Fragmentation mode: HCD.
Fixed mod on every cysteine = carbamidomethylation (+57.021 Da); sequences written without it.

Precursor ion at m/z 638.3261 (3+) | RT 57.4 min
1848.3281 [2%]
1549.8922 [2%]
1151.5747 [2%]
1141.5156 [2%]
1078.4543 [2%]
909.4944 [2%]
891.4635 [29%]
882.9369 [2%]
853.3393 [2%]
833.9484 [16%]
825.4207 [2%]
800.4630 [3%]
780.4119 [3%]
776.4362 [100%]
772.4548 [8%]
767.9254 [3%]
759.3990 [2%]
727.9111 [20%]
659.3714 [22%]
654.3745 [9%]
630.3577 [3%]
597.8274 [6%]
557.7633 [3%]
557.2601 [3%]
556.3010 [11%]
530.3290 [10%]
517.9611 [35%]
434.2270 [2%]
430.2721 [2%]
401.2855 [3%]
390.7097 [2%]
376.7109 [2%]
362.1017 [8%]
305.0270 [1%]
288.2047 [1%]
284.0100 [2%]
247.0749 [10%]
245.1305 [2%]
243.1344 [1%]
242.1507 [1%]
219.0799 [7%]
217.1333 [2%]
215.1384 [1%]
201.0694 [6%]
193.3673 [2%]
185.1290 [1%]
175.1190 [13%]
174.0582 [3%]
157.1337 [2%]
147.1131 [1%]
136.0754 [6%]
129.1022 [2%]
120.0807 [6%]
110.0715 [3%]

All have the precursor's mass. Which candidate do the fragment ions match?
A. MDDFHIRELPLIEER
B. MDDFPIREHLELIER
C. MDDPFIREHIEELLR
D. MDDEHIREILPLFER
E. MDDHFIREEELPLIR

Candidate C. How many b and y ions match? 7 for A, 12 for B, 15 for C, 6 for D and 8 for E.

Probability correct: 99%
Marked peaks: imm(H) at 110.0715; imm(F) at 120.0807; y1 at 175.1190; int IE-CO at 215.1384; int PF-CO at 217.1333; a2 at 219.0799; int IE at 243.1344; int PF at 245.1305; b2 at 247.0749; y2 at 288.2047; b3 at 362.1017; y3 at 401.2855; y12+++ at 517.9611; y4 at 530.3290; y13+++ at 556.3010; y9++ at 597.8274; y10++ at 654.3745; y5 at 659.3714; y11++ at 727.9111; y12-NH3++ at 767.9254; y6 at 772.4548; y12++ at 776.4362; int PFIREH at 780.4119; y13++ at 833.9484; y14++ at 891.4635; b9 at 1141.5156